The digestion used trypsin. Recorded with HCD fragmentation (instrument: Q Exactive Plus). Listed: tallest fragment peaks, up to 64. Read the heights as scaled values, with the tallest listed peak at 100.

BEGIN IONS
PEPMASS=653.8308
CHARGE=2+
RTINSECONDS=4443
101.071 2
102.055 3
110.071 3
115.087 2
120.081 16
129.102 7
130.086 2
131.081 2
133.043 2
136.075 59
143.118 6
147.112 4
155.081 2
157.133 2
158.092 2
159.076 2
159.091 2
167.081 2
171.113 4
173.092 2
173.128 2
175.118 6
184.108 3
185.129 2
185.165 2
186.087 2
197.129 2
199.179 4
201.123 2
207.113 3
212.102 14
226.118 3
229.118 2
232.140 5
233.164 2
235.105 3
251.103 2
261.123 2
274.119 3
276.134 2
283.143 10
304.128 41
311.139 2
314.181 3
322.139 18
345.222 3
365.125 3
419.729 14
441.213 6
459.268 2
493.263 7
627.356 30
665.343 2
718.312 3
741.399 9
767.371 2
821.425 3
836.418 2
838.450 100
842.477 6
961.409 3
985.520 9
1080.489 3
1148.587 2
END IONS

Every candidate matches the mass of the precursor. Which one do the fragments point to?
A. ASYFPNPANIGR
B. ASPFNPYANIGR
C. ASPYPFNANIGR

ASYFPNPANIGR, listed as A. Compare the matched b and y ions: 14 for A, 6 for B and 6 for C.

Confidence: 99%
Marked peaks: 120.08 (immonium F), 131.08 (a2), 136.08 (immonium Y), 143.12 (internal IG-CO), 158.09 (y1-NH3), 159.08 (b2), 171.11 (internal IG), 175.12 (y1), 184.11 (internal PN-CO), 186.09 (internal AN), 212.10 (internal PN), 232.14 (y2), 251.10 (internal SY), 283.14 (internal YF-CO), 304.13 (b3-H2O), 311.14 (internal YF), 314.18 (y6 2+), 322.14 (b3), 345.22 (y3), 419.73 (y8 2+), 459.27 (y4), 493.26 (y9 2+), 627.36 (y6), 741.40 (y7), 821.43 (y8-NH3), 838.45 (y8), 985.52 (y9), 1148.59 (y10)